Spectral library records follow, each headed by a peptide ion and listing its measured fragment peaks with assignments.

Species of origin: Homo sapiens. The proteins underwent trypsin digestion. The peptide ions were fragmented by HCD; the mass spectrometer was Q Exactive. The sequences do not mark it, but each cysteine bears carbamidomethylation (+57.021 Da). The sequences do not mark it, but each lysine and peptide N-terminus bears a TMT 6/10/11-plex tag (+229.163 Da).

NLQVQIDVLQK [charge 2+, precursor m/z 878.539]
[120.081,12]
[136.076,5]
[138.055,2]
[159.092,8]
[159.133,2]
[167.082,2]
[171.113,2]
[173.150,2]
[175.119,10]
[175.156,3]
[176.160,3]
[181.097,2]
[185.092,2]
[185.129,2]
[186.153,3]
[188.160,4]
[197.129,2]
[201.088,2]
[201.124,2] "ID-28 internal"
[213.087,2]
[215.139,2]
[226.118,2]
[227.103,2]
[228.134,4] "QV internal"
[229.119,2] "ID internal"
[229.167,3]
[230.158,2]
[230.170,100] "cleaved tag"
[244.092,2]
[247.196,3]
[248.181,29]
[258.108,3]
[273.212,3]
[284.159,2]
[291.325,2]
[312.167,9]
[313.244,4]
[316.218,4] "a(1)"
[317.202,3]
[331.255,2]
[343.255,4]
[344.213,37] "b(1)"
[374.217,2]
[376.276,44] "y(1)"
[380.531,2]
[384.574,2]
[414.294,2]
[429.303,12] "a(2)"
[455.228,2]
[457.297,20] "b(2)"
[458.280,3]
[465.769,2]
[473.329,7]
[474.325,2]
[487.307,8] "y(2)-17"
[489.360,8]
[490.321,2]
[492.499,2]
[504.335,20] "y(2)"
[519.337,2]
[557.363,4] "a(3)"
[560.398,3]
[561.846,2]
[568.331,2] "b(3)-17"
[572.354,3]
[584.350,3]
[585.357,55] "b(3)"
[615.365,4]
[617.418,21] "y(3)"
[670.413,4]
[684.425,23] "b(4)"
[707.892,3]
[716.488,17] "y(4)"
[729.408,8]
[742.902,2]
[747.373,7]
[783.504,8]
[784.488,3] "a(5)"
[812.482,16] "b(5)"
[828.411,2]
[831.515,11] "y(5)"
[845.994,4]
[860.461,3]
[870.026,4] "parent-17(2+)"
[897.572,2] "a(6)"
[925.565,8] "b(6)"
[939.581,3]
[944.601,3] "y(6)"
[1040.597,23] "b(7)"
[1055.641,7] "y(7)-17"
[1072.659,5] "y(7)"
[1134.523,2]
[1139.666,10] "b(8)"
[1171.727,8] "y(8)"
[1532.849,2]
[1584.926,3]
[1597.956,3]
[1598.951,9]
[1600.966,3]
[1601.960,4]
Conf.: 0.99

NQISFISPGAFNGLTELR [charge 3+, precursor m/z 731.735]
[120.081,68] "imm F"
[136.076,3]
[155.082,29] "PG internal"
[157.097,7] "SP-28 internal"
[158.092,5] "y(1)-17"
[167.082,4] "SP-18 internal"
[172.072,3] "NG internal"
[175.119,25] "y(1)"
[183.149,4]
[185.092,7] "SP internal"
[191.118,3]
[197.129,3]
[198.124,6]
[201.124,8] "IS internal"
[207.113,5] "SF-28 internal"
[222.642,3]
[224.103,4] "SPG-18 internal"
[226.119,33] "PGA internal"
[230.170,25] "cleaved tag"
[231.098,5] "TE internal"
[233.166,4]
[235.108,3] "SF internal"
[236.639,3]
[242.114,16] "SPG internal"
[248.181,5]
[254.150,3]
[262.119,4] "FN internal"
[270.671,13]
[271.176,10] "y(2)-17"
[285.156,6] "NGL internal"
[288.203,38] "y(2)"
[293.181,4]
[295.141,3]
[313.152,5] "SPGA internal"
[316.218,3] "a(1)"
[319.139,5] "FNG internal"
[319.179,6]
[327.692,23]
[336.698,10]
[344.214,24] "b(1)"
[345.192,10]
[348.192,3] "ISF internal"
[352.162,3]
[361.239,13]
[373.187,6] "PGAF internal"
[376.276,10]
[387.203,4]
[401.225,3]
[417.247,6] "y(3)"
[442.208,5]
[444.277,13] "a(2)"
[470.204,6]
[472.272,83] "b(2)"
[487.231,3] "PGAFN internal"
[499.231,3]
[501.267,3] "y(4)-17"
[510.291,3]
[518.294,18] "y(4)"
[527.225,3]
[544.252,3] "PGAFNG internal"
[557.362,16] "a(3)"
[569.318,3]
[585.356,53] "b(3)"
[587.815,10] "y(11)(2+)"
[612.313,3]
[628.398,5]
[629.342,5]
[631.378,9] "y(5)"
[643.365,4]
[644.397,7] "a(4)"
[653.371,4]
[654.378,66] "b(4)-18"
[671.385,6]
[672.388,100] "b(4)"
[688.400,31] "y(6)"
[710.431,3]
[773.453,6]
[784.425,3] "y(7)-18"
[785.415,8] "y(7)-17"
[791.463,33] "a(5)"
[801.446,32] "b(5)-18"
[802.443,50] "y(7)"
[818.456,3]
[819.457,91] "b(5)"
[904.548,6] "a(6)"
[932.547,24] "b(6)"
[949.510,32] "y(8)"
[967.542,4]
[991.582,4] "a(7)"
[1001.566,7] "b(7)-18"
[1019.574,15] "b(7)"
[1020.557,18] "y(9)"
[1060.546,6] "y(10)-17"
[1077.570,37] "y(10)"
[1156.610,3]
[1157.600,8] "y(11)-17"
[1174.623,65] "y(11)"
[1244.643,3]
[1261.652,22] "y(12)"
[1304.749,3]
Conf.: 0.99

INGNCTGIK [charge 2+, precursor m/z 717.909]
[133.043,2] "imm C(cam)"
[136.076,2]
[168.124,1]
[173.150,6]
[175.119,2]
[176.159,2]
[177.420,1]
[183.113,1]
[186.153,3]
[188.160,2]
[209.092,2]
[226.119,2]
[230.170,100] "cleaved tag"
[248.180,9]
[264.151,1]
[266.694,2]
[271.168,1]
[273.212,2]
[274.043,1]
[287.585,2]
[315.260,22] "a(1)"
[334.219,2]
[335.791,1]
[337.150,14]
[343.254,25] "b(1)"
[348.855,1]
[361.209,2]
[376.276,36] "y(1)"
[388.240,2]
[429.303,2] "a(2)"
[457.296,14] "b(2)"
[489.360,8] "y(2)"
[502.690,2]
[514.317,3] "b(3)"
[544.438,2]
[546.381,13] "y(3)"
[554.292,2]
[600.367,3] "a(4)"
[628.357,10] "b(4)"
[628.846,6]
[647.431,8] "y(4)"
[690.442,9]
[695.899,4]
[708.899,3] "parent-18(2+)"
[709.398,19] "parent-17(2+)"
[752.622,2]
[760.394,3] "a(5)"
[767.914,2]
[788.394,6] "b(5)"
[807.459,8] "y(5)"
[817.443,3]
[861.447,3] "a(6)"
[888.442,2]
[889.439,8] "b(6)"
[921.500,3] "y(6)"
[946.459,12] "b(7)"
[978.525,10] "y(7)"
[1031.547,7] "a(8)"
[1059.543,7] "b(8)"
[1075.542,7] "y(8)-17"
[1077.554,3]
[1092.565,14] "y(8)"
[1205.649,7]
[1259.658,2]
[1262.679,8]
[1276.679,13]
[1279.696,23]
[1280.697,32]
Conf.: 0.99